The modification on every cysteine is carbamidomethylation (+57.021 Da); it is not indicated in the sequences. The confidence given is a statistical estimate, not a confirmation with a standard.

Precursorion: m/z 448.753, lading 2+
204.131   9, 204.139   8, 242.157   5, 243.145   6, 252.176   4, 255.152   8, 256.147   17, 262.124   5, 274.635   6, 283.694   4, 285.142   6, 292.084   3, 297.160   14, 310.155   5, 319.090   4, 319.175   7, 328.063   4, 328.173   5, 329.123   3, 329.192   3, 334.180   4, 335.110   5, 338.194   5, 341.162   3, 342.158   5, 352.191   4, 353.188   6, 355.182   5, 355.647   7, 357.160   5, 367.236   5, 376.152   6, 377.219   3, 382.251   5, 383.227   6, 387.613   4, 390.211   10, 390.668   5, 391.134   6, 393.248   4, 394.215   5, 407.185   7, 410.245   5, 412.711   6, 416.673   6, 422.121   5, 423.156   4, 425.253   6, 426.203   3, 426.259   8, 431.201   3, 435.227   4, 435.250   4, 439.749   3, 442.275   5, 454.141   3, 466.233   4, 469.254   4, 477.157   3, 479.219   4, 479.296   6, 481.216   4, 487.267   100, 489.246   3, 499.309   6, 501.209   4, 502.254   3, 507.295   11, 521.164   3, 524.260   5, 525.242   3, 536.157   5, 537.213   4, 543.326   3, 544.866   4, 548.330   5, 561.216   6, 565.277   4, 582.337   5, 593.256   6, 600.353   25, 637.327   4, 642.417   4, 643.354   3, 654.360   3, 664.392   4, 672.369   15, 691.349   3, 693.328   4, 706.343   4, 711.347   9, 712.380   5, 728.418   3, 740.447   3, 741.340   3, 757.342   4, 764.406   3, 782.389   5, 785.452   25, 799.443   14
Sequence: PAQIPWGK
Posterior probability: 99%
Mods: none | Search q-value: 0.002 | Taxon: Plasmodium berghei | Measured neutral mass: 895.491 Da | Cleavage: one end was not made by the enzyme
Identified fragments:
487.267: y4
600.353: y5
799.443: y7
297.160: b3
507.295: b5
390.211: y3
204.131: y2
479.296: a5
410.245: b4
469.254: y4-18
341.162: int. PWG
439.749: p-18^2
728.418: y6

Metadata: Digestion enzyme: trypsin. Data acquired on timsTOF Pro.